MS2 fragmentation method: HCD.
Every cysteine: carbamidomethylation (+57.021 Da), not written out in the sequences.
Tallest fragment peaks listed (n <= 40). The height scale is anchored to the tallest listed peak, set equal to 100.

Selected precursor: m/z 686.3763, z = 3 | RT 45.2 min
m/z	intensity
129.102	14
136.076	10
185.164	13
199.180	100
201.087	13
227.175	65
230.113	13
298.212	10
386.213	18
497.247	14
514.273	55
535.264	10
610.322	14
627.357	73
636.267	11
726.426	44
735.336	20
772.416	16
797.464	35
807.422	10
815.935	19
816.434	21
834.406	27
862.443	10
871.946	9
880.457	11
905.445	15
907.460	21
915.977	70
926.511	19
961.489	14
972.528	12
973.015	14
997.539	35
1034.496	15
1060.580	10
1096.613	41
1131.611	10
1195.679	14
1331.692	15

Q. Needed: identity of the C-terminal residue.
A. Asparagine, i.e. N.

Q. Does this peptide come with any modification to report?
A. Negative.

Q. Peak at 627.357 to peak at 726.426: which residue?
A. Delta = 99.069; match: valine (V) (residue mass 99.068).

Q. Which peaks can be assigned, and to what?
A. y2 +PN (230.11), y3 +R (386.21), y4 +Q (514.27), y5 +I (627.36), y6 +V (726.43), y7 +A (797.46), y8 +E (926.51), y9 +A (997.54), y10 +V (1096.61), y11 +V (1195.68), y15²⁺ (815.94), y16²⁺ +E (880.46), y17²⁺ +A (915.98), y18²⁺ +L (972.53), b2 +LL (227.18), b3 +A (298.21), b8 (862.44), b10 +VV (1060.58), b11 +A (1131.61), b13 +EA (1331.69), y4-NH3 (497.25), y5-NH3 (610.32), y15-NH3²⁺ (807.42), y16-NH3²⁺ (871.95), y17-NH3²⁺ (907.46), a2 (199.18), internal AE (201.09), y15²⁺ iso1 (816.43)

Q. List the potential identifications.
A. LLAESPNHVVAEAVIQRPN
Match confidence: confident

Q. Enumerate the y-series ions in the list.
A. y2, y3, y4, y5, y6, y7, y8, y9, y10, y11, y15, y16, y17 and y18.

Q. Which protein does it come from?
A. Prolyl 4-hydroxylase subunit alpha-3 (P4HA3, Q7Z4N8), residues 273 to 291.

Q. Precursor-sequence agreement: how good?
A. The m/z should be 686.3761 in theory, so the error is +0.3 ppm.

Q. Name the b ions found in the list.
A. b2, b3, b8, b10, b11 and b13.